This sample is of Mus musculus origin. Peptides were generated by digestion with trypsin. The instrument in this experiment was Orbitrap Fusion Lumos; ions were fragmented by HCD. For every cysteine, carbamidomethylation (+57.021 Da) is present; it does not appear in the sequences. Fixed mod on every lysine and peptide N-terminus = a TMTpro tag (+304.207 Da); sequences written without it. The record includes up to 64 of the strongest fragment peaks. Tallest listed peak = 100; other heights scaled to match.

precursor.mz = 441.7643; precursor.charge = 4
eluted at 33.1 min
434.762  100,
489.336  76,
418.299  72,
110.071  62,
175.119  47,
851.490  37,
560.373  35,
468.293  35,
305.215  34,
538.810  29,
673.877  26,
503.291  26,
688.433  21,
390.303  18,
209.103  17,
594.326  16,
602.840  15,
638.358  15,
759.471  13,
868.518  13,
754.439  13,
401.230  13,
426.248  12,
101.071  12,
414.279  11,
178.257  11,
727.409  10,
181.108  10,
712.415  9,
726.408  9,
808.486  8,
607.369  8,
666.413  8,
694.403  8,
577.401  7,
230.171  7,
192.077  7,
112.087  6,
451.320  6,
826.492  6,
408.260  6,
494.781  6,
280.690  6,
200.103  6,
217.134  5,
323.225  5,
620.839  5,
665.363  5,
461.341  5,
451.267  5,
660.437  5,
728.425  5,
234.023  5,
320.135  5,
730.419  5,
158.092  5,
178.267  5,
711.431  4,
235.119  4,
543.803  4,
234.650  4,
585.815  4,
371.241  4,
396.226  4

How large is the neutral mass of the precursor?
1763.028 Da, which is the difference m/z − 1.00728 multiplied by 4.

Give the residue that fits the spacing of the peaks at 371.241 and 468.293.
The gap equals 97.052 and corresponds to proline (P), which has a residue mass of 97.053.

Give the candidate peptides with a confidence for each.
1) LAAQAHPFRPPVR (99%)

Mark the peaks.
y_1: 175.12
y_3: 371.24
y_4: 468.29
y_4²⁺: 234.65
y_7: 868.52
y_7²⁺: 434.76
y_8²⁺: 503.29
y_9²⁺: 538.81
y_10²⁺: 602.84
y_11²⁺: 638.36
y_12²⁺: 673.88
b_1: 418.30
b_2: 489.34
b_3: 560.37
b_4: 688.43
b_5: 759.47
y_1-NH3: 158.09
y_4-NH3: 451.27
y_5-NH3: 607.37
y_6-NH3: 754.44
y_7-NH3: 851.49
y_7-NH3²⁺: 426.25
y_8-NH3²⁺: 494.78
y_10-NH3²⁺: 594.33
y_12-NH3²⁺: 665.36
a_1: 390.30
a_2: 461.34
a_4: 660.44
internal-AH-CO: 181.11
internal-AQ: 200.10
internal-AH: 209.10
internal-HP: 235.12
internal-PFR: 401.23
internal-PFRPPV: 694.40
immonium Q: 101.07
immonium H: 110.07
immonium R-NH3: 112.09
tag ion: 305.22

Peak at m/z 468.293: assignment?
Identity of m/z 468.293: y_4 - the last 4 residues (PPVR), charge 1+.

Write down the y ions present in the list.
y1, y3, y4, y7, y8, y9, y10, y11 and y12.

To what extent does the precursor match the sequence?
Referenced to the computed m/z of 441.7643, the error is +0.1 ppm.

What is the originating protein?
Inter alpha-trypsin inhibitor, heavy chain 4 (Itih4, A6X935), residues 620 to 632.